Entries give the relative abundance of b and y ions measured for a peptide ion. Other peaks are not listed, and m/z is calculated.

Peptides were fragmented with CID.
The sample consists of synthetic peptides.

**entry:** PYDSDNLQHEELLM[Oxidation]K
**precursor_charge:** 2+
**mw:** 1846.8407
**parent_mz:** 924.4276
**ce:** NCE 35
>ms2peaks
moz=294.148, i=70, annotation=y2
moz=376.150, i=70, annotation=b3
moz=407.232, i=140, annotation=y3
moz=458.234, i=70, annotation=y7^2
moz=463.182, i=47, annotation=b4
moz=520.316, i=209, annotation=y4
moz=578.209, i=233, annotation=b5
moz=578.805, i=70, annotation=y9^2
moz=635.827, i=93, annotation=y10^2
moz=649.359, i=70, annotation=y5
moz=664.773, i=116, annotation=b11^2
moz=692.252, i=47, annotation=b6
moz=693.340, i=47, annotation=y11^2
moz=721.315, i=140, annotation=b12^2
moz=736.856, i=140, annotation=y12^2
moz=777.857, i=163, annotation=b13^2
moz=778.401, i=279, annotation=y6
moz=794.370, i=209, annotation=y13^2
moz=805.336, i=163, annotation=b7
moz=851.375, i=302, annotation=b14^2
moz=875.901, i=93, annotation=y14^2
moz=915.460, i=1000, annotation=y7
moz=933.395, i=23, annotation=b8
moz=1043.519, i=163, annotation=y8
moz=1070.454, i=163, annotation=b9
moz=1156.603, i=116, annotation=y9
moz=1199.496, i=163, annotation=b10
moz=1270.646, i=256, annotation=y10
moz=1328.539, i=279, annotation=b11
moz=1385.673, i=23, annotation=y11
moz=1441.623, i=209, annotation=b12
moz=1472.705, i=93, annotation=y12
moz=1554.707, i=349, annotation=b13
moz=1587.732, i=47, annotation=y13
moz=1701.742, i=47, annotation=b14

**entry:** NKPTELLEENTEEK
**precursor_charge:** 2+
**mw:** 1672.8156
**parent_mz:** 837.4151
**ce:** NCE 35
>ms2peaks
moz=243.145, i=20, annotation=b2
moz=276.155, i=10, annotation=y2
moz=398.732, i=10, annotation=b7^2
moz=441.246, i=20, annotation=b4
moz=463.253, i=10, annotation=b8^2
moz=570.288, i=40, annotation=b5
moz=584.796, i=10, annotation=b10^2
moz=617.296, i=10, annotation=y10^2
moz=620.289, i=70, annotation=y5
moz=635.320, i=20, annotation=b11^2
moz=683.372, i=60, annotation=b6
moz=699.841, i=20, annotation=b12^2
moz=716.346, i=130, annotation=y12^2
moz=749.331, i=100, annotation=y6
moz=764.362, i=40, annotation=b13^2
moz=780.394, i=100, annotation=y13^2
moz=796.456, i=260, annotation=b7
moz=878.374, i=120, annotation=y7
moz=925.499, i=50, annotation=b8
moz=991.458, i=160, annotation=y8
moz=1054.542, i=70, annotation=b9
moz=1104.542, i=140, annotation=y9
moz=1168.584, i=30, annotation=b10
moz=1233.584, i=40, annotation=y10
moz=1269.632, i=20, annotation=b11
moz=1334.632, i=40, annotation=y11
moz=1398.675, i=60, annotation=b12
moz=1431.685, i=1000, annotation=y12
moz=1527.717, i=60, annotation=b13

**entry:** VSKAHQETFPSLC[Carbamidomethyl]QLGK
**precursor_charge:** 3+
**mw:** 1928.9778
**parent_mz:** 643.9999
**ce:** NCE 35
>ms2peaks
moz=204.134, i=20, annotation=y2
moz=315.203, i=10, annotation=b3
moz=317.218, i=30, annotation=y3
moz=359.699, i=20, annotation=y6^2
moz=386.240, i=20, annotation=b4
moz=390.704, i=60, annotation=b7^2
moz=403.215, i=10, annotation=y7^2
moz=441.227, i=120, annotation=b8^2
moz=445.277, i=30, annotation=y4
moz=451.742, i=1000, annotation=y8^2
moz=514.762, i=890, annotation=b9^2
moz=523.299, i=70, annotation=b5
moz=525.276, i=150, annotation=y9^2
moz=563.288, i=120, annotation=b10^2
moz=575.800, i=60, annotation=y10^2
moz=605.308, i=150, annotation=y5
moz=606.804, i=80, annotation=b11^2
moz=651.357, i=20, annotation=b6
moz=663.346, i=70, annotation=b12^2
moz=704.350, i=50, annotation=y12^2
moz=718.392, i=120, annotation=y6
moz=743.361, i=30, annotation=b13^2
moz=772.880, i=30, annotation=y13^2
moz=780.400, i=50, annotation=b7
moz=805.424, i=170, annotation=y7
moz=807.391, i=60, annotation=b14^2
moz=808.398, i=90, annotation=y14^2
moz=863.933, i=80, annotation=b15^2
moz=872.446, i=80, annotation=y15^2
moz=881.448, i=70, annotation=b8
moz=892.443, i=80, annotation=b16^2
moz=902.476, i=950, annotation=y8
moz=915.962, i=100, annotation=y16^2
moz=1028.516, i=370, annotation=b9
moz=1049.545, i=60, annotation=y9
moz=1150.593, i=20, annotation=y10

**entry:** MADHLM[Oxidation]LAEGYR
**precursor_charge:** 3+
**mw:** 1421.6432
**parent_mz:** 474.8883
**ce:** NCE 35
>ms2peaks
moz=175.119, i=70, annotation=y1
moz=203.085, i=50, annotation=b2
moz=262.627, i=30, annotation=y4^2
moz=298.145, i=40, annotation=y5^2
moz=338.182, i=40, annotation=y2
moz=354.687, i=40, annotation=y6^2
moz=358.149, i=160, annotation=b6^2
moz=395.204, i=400, annotation=y3
moz=414.691, i=310, annotation=b7^2
moz=428.205, i=60, annotation=y7^2
moz=450.209, i=470, annotation=b8^2
moz=455.171, i=40, annotation=b4
moz=484.747, i=20, annotation=y8^2
moz=514.731, i=200, annotation=b9^2
moz=524.246, i=1000, annotation=y4
moz=543.241, i=20, annotation=b10^2
moz=553.277, i=30, annotation=y9^2
moz=568.255, i=30, annotation=b5
moz=595.283, i=280, annotation=y5
moz=610.790, i=400, annotation=y10^2
moz=646.309, i=970, annotation=y11^2
moz=708.367, i=140, annotation=y6
moz=715.290, i=150, annotation=b6
moz=828.374, i=130, annotation=b7
moz=855.403, i=10, annotation=y7
moz=899.411, i=50, annotation=b8

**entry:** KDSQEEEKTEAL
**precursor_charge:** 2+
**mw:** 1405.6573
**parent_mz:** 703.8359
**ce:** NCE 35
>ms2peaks
moz=538.249, i=71, annotation=b9^2
moz=561.324, i=214, annotation=y5
moz=582.275, i=143, annotation=y10^2
moz=588.262, i=286, annotation=b5
moz=602.770, i=857, annotation=b10^2
moz=638.289, i=1000, annotation=b11^2
moz=639.788, i=286, annotation=y11^2
moz=690.367, i=214, annotation=y6
moz=717.305, i=214, annotation=b6
moz=819.409, i=143, annotation=y7
moz=846.348, i=571, annotation=b7
moz=948.452, i=143, annotation=y8
moz=974.443, i=500, annotation=b8
moz=1075.490, i=143, annotation=b9
moz=1076.511, i=143, annotation=y9
moz=1163.543, i=214, annotation=y10
moz=1204.533, i=71, annotation=b10
moz=1278.570, i=286, annotation=y11

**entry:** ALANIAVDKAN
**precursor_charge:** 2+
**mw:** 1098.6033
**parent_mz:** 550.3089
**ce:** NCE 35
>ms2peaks
moz=185.128, i=60, annotation=b2
moz=204.098, i=40, annotation=y2
moz=256.166, i=40, annotation=b3
moz=332.193, i=100, annotation=y3
moz=365.708, i=10, annotation=y7^2
moz=370.208, i=90, annotation=b4
moz=422.730, i=30, annotation=y8^2
moz=447.220, i=300, annotation=y4
moz=448.764, i=60, annotation=b9^2
moz=458.248, i=90, annotation=y9^2
moz=483.293, i=460, annotation=b5
moz=484.282, i=230, annotation=b10^2
moz=514.790, i=120, annotation=y10^2
moz=554.330, i=20, annotation=b6
moz=617.325, i=1000, annotation=y6
moz=653.398, i=160, annotation=b7
moz=730.409, i=210, annotation=y7
moz=768.425, i=140, annotation=b8
moz=844.452, i=140, annotation=y8
moz=896.520, i=160, annotation=b9
moz=915.489, i=160, annotation=y9
moz=967.557, i=480, annotation=b10

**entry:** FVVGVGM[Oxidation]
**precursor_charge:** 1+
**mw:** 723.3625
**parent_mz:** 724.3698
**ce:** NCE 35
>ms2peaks
moz=223.075, i=100, annotation=y2
moz=247.144, i=50, annotation=b2
moz=322.143, i=100, annotation=y3
moz=346.213, i=20, annotation=b3
moz=379.165, i=410, annotation=y4
moz=403.234, i=420, annotation=b4
moz=478.233, i=950, annotation=y5
moz=502.302, i=1000, annotation=b5
moz=559.324, i=510, annotation=b6
moz=577.301, i=10, annotation=y6

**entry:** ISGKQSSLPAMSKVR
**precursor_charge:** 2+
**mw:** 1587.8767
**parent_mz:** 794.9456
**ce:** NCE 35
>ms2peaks
moz=274.187, i=20, annotation=y2
moz=386.240, i=100, annotation=b4
moz=394.726, i=10, annotation=y7^2
moz=401.227, i=30, annotation=b8^2
moz=402.282, i=40, annotation=y3
moz=489.314, i=150, annotation=y4
moz=514.298, i=260, annotation=b5
moz=550.792, i=20, annotation=b11^2
moz=594.308, i=40, annotation=b12^2
moz=601.330, i=170, annotation=b6
moz=602.329, i=110, annotation=y11^2
moz=620.355, i=90, annotation=y5
moz=658.356, i=20, annotation=b13^2
moz=666.377, i=150, annotation=y12^2
moz=688.362, i=140, annotation=b7
moz=691.392, i=60, annotation=y6
moz=694.888, i=420, annotation=y13^2
moz=707.890, i=20, annotation=b14^2
moz=738.404, i=420, annotation=y14^2
moz=788.445, i=890, annotation=y7
moz=801.446, i=80, annotation=b8
moz=898.499, i=20, annotation=b9
moz=901.529, i=350, annotation=y8
moz=969.536, i=40, annotation=b10
moz=988.561, i=450, annotation=y9
moz=1075.593, i=1000, annotation=y10
moz=1100.577, i=80, annotation=b11
moz=1187.609, i=90, annotation=b12
moz=1203.651, i=660, annotation=y11
moz=1315.704, i=30, annotation=b13
moz=1388.768, i=20, annotation=y13
moz=1414.772, i=60, annotation=b14